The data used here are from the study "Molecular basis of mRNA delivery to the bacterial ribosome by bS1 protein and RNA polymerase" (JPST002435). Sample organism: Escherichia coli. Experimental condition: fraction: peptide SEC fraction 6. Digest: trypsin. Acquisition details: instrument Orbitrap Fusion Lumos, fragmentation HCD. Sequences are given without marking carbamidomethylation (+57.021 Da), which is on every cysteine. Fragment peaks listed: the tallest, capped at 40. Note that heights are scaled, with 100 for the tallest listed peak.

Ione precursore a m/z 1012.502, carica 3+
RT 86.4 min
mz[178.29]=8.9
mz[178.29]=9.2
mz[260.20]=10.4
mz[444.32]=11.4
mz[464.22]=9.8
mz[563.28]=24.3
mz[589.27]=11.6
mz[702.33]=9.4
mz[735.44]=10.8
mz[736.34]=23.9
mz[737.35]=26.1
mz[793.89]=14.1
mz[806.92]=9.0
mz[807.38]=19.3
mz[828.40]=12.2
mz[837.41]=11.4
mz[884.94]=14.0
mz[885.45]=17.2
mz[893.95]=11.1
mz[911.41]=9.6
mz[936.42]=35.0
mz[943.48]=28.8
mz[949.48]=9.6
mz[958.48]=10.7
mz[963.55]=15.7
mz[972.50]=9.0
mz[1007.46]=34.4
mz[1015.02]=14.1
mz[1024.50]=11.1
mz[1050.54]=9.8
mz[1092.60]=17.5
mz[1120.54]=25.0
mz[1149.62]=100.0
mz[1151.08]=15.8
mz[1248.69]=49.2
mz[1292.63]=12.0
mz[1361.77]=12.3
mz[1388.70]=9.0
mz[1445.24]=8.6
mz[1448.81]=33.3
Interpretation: TKEPGAQAEPLYLDVMTALAEAFNNGER
Reliability: fairly high
Modifications: none | Elemental formula: C132H207N35O45S | Calculated monoisotopic mass: 3034.4706 Da | Matched intensity: 29% | Bonds covered: 8 of 27 | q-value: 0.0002
Assignments: 589.27 -> y5; 736.34 -> y6; 806.92 -> b15^2+; 807.38 -> y7; 936.42 -> y8; 949.48 -> b18-H2O^2+; 958.48 -> b18^2+; 1007.46 -> y9; 1015.02 -> b19^2+; 1050.54 -> b20^2+; 1120.54 -> y10; 1292.63 -> y12
Looks chimeric with: YGDKVPENLEEQAISLVGEDLYQALIK (3+), giving 260.20 -> y2; 444.32 -> y4; 464.22 -> b4; 563.28 -> b5; 735.44 -> y6; 963.55 -> y8; 1092.60 -> y9; 1149.62 -> y10; 1248.69 -> y11; 1361.77 -> y12; 1448.81 -> y13